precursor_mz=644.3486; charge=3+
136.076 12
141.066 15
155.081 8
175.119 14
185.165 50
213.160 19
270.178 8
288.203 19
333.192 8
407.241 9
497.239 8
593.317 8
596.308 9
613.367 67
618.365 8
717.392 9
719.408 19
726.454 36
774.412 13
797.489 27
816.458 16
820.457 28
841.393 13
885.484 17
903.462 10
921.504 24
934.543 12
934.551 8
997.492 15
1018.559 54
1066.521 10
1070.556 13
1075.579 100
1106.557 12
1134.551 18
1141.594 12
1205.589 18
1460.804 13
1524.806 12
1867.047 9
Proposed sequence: GVIHWVSAM(+15.99)HALPVEIR [99%]
Mods: oxidation on M9
Chemical formula: C88H139N25O22S
Matched intensity: 40%
Taxon: Enterobacter cloacae
Precursor neutral mass: 1930.024 Da
Residues whose order the peaks leave open: G1-I3, V6-M9, P13-E15
Matched peaks:
136.076 12 ?
141.066 15 ?
155.081 8 ?
175.119 14 y(1)
185.165 50 ?
213.160 19 ?
270.178 8 b(3)
288.203 19 y(2)
333.192 8 ?
407.241 9 b(4)
497.239 8 ?
593.317 8 b(5)
596.308 9 ?
613.367 67 y(5)
618.365 8 ?
717.392 9 ?
719.408 19 ?
726.454 36 y(6)
774.412 13 ?
797.489 27 y(7)
816.458 16 ?
820.457 28 ?
841.393 13 ?
885.484 17 ?
903.462 10 ?
921.504 24 ?
934.543 12 y(8)
934.551 8 ?
997.492 15 b(9)
1018.559 54 ?
1066.521 10 ?
1070.556 13 b(10)-CH4SO
1075.579 100 ?
1106.557 12 a(10)
1134.551 18 b(10)
1141.594 12 b(11)-CH4SO
1205.589 18 b(11)
1460.804 13 y(13)-CH4SO
1524.806 12 y(13)
1867.047 9 ?

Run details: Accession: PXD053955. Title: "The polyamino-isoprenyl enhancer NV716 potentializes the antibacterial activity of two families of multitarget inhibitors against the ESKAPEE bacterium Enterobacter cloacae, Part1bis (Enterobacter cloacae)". The sample originates from Enterobacter cloacae. Conditions of this sample: strain: ATCC 23355; material: cell lysate; extract: streptavidin enrichment of click-labelled proteins. The protease here was trypsin. What were the spectra measured on? Q Exactive Plus. The software merged each recognised isotope cluster into one peak at charge 1.